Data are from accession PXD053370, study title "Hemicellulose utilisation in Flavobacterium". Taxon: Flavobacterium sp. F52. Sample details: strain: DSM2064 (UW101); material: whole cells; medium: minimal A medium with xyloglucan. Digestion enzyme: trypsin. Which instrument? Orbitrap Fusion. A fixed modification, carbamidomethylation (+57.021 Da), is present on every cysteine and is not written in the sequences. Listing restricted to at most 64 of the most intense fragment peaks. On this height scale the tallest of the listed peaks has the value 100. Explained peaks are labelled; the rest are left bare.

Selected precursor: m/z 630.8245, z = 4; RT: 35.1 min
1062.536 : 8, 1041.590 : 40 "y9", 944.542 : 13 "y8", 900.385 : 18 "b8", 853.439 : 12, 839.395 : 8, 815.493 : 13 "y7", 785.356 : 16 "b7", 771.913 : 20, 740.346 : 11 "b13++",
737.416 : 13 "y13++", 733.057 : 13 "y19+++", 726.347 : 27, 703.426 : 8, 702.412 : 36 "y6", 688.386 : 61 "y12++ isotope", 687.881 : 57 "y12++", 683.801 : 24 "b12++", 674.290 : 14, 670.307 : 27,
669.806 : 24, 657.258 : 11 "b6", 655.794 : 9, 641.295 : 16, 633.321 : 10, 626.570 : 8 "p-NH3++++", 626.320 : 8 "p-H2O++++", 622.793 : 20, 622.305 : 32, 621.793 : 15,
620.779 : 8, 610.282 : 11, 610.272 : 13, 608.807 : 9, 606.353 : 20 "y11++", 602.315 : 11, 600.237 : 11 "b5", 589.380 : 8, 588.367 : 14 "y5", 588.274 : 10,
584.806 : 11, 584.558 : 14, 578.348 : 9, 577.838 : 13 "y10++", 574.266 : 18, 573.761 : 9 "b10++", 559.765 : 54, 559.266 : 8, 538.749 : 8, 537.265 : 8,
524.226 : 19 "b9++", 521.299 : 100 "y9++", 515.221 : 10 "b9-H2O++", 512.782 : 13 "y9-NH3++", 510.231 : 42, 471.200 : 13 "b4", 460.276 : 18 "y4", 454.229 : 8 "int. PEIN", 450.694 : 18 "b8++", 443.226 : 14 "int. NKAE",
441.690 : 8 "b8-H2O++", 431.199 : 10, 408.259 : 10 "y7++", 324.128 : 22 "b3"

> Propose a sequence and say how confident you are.
DAHFEGKDFVYGLPEINKAEIK (secure)

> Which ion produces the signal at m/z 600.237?
It is b5 at m/z 600.237: the first 5 residues (DAHFE), charge 1+.

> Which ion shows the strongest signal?
The peak at m/z 521.299 is assigned to y9++, which represents the last 9 residues (PEINKAEIK), charge 2+.

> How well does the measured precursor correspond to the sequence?
Theoretical m/z 630.8247; mass error -0.3 ppm.